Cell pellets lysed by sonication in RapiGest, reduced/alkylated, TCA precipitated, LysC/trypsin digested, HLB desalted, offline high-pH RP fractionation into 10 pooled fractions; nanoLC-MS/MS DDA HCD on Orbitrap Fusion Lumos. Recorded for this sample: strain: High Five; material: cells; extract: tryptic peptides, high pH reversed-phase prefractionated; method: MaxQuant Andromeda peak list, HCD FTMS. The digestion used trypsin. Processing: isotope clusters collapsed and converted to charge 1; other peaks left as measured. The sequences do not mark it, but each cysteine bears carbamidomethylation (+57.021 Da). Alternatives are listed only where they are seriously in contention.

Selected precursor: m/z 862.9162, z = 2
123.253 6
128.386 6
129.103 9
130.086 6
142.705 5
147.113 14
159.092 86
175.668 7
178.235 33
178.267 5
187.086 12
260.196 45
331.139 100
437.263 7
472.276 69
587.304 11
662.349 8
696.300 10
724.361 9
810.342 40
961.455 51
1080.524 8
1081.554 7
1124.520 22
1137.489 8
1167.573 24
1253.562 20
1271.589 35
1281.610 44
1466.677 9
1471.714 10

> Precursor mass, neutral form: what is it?
From (m/z − 1.00728) × 2 we get 1723.818 Da.

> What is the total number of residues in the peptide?
A total of 15 residues.

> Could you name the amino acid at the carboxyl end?
Lysine (K)

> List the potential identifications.
SGWINSNLEHDPDLK
Probability correct: 99%
Other contenders: -

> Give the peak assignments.
147.113 = y1 | 260.196 = y2 | 472.276 = y4 | 587.304 = y5 | 724.361 = y6 | 1080.524 = y9 | 1167.573 = y10 | 1281.610 = y11 | 331.139 = b3 | 1253.562 = b11 | 129.103 = y1-H2O | 130.086 = y1-NH3 | 159.092 = imm. W

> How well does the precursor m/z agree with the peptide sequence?
m/z calculated: 862.9156. Resulting error: +0.7 ppm.

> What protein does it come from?
Plastin-2 (LOC118280711, A0A9R0DXQ2, Spodoptera frugiperda), residues 138 to 152; it is shared, with other genes numbering 2.

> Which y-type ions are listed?
y1, y2, y4, y5, y6, y9, y10 and y11.